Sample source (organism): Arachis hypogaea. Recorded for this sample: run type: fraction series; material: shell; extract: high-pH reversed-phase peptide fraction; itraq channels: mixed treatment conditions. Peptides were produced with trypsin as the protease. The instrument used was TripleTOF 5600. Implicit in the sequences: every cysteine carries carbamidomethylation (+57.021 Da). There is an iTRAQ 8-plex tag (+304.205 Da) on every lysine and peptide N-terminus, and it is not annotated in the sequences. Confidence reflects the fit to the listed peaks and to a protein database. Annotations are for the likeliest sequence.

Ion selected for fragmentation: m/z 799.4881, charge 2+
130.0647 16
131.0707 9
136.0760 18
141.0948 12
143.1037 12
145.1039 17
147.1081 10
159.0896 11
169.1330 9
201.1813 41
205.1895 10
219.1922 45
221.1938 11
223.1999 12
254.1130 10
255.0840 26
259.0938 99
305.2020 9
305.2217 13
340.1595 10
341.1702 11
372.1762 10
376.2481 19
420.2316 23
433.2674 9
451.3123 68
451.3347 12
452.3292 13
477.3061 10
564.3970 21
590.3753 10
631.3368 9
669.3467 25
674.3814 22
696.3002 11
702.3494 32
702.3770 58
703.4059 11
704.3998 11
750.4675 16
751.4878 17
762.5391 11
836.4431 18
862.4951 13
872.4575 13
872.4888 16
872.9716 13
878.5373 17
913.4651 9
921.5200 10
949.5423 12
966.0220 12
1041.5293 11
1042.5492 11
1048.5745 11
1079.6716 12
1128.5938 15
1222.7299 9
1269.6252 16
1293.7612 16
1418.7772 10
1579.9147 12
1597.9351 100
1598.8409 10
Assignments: 451.3123 [y1 +K], 762.5391 [y4 +LVV], 1222.7299 [y8], 376.2481 [b1 +A], 477.3061 [b2 +T], 590.3753 [b3 +I], 836.4431 [b5 +MD], 949.5423 [b6 +L], 703.4059 [b4-H2O]
ID: ATIMDLVVK (confidence 0.90)
PTMs: only the fixed ones
Chemical formula: C58[13C]14H128N16[15N]2O19S
Calculated mass: 1596.9734 Da
Explained intensity: 14%
Bond coverage: 6 of 8
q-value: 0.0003
Neutral mass: 1596.962 Da
Order not fixed by the main ion series: M4-D5